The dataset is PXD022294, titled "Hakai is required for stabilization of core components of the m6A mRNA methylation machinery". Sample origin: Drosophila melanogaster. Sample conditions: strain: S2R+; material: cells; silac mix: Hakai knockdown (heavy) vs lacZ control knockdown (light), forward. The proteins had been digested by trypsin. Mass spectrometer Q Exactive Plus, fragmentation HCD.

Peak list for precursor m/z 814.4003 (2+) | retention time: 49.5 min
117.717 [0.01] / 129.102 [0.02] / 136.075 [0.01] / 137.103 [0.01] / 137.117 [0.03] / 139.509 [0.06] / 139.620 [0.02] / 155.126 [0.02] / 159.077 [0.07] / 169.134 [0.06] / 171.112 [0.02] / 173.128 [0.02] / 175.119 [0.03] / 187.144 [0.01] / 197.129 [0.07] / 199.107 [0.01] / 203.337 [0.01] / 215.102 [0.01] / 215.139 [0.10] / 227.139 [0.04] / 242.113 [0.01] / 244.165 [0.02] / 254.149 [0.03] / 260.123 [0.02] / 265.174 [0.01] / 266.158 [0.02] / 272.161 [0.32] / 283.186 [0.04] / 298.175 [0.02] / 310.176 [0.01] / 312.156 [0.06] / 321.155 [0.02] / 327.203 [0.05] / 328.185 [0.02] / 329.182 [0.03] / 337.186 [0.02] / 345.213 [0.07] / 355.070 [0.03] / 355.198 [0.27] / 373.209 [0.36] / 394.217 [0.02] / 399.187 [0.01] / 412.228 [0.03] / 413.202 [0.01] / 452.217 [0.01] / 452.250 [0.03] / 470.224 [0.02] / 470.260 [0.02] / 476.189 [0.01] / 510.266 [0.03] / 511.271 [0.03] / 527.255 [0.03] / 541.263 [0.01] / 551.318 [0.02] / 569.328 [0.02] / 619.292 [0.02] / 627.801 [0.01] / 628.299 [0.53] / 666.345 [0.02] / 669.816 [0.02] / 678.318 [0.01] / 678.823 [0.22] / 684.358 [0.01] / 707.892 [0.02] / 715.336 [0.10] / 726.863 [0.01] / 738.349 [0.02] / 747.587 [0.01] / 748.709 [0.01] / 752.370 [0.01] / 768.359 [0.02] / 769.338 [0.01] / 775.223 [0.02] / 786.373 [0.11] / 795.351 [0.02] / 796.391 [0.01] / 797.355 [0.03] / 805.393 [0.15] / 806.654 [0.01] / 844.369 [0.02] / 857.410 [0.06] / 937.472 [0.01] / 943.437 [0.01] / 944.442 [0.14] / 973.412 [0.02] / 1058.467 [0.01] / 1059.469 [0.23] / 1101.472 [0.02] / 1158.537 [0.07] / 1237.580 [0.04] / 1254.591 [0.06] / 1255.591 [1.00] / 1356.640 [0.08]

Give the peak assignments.
y1-18 = 137.117, y1 = 155.126, b2 = 159.077, internal-PV-28 = 169.134, internal-GL = 171.112, internal-LT-28 = 187.144, internal-PV = 197.129, internal-TP = 199.107, internal-VD = 215.102, internal-LT = 215.139, internal-AST-18 = 242.113, a3 = 244.165, b3-18 = 254.149, internal-AST = 260.123, y2-18 = 265.174, y2-17 = 266.158, b3 = 272.161, y2 = 283.186, internal-TPV = 298.175, internal-PVD = 312.156, a4 = 345.213, b4-18 = 355.198, b4 = 373.209, y3-18 = 394.217, internal-PVDS = 399.187, y3 = 412.228, internal-TPVD = 413.202, b5-18 = 452.250, internal-PVDSA = 470.224, b5 = 470.260, y4 = 527.255, internal-PVDSAA = 541.263, b6-18 = 551.318, b6 = 569.328, y12-18^2 = 619.292, y5 = 628.299, b7-18 = 666.345, y13-18^2 = 669.816, y13^2 = 678.823, b7 = 684.358, y6 = 715.336, y7-18 = 768.359, y7 = 786.373, precursor-18^2 = 805.393, y8 = 857.410, y9 = 944.442, y10 = 1059.469, y11 = 1158.537, y12-18 = 1237.580, y12 = 1255.591, y13 = 1356.640

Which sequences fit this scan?
TGLTPVDSAASTDEQK[+8.0142] (prob. 99%)

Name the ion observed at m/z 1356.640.
For m/z 1356.640, the assignment is y13: the last 13 residues (TPVDSAASTDEQK), charge 1+.

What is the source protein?
GH11341p (Rpn5, Q9V3Z4), residues 257 to 272.

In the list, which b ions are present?
b2, b3, b4, b5, b6 and b7.

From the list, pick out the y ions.
y1, y2, y3, y4, y5, y6, y7, y8, y9, y10, y11, y12 and y13.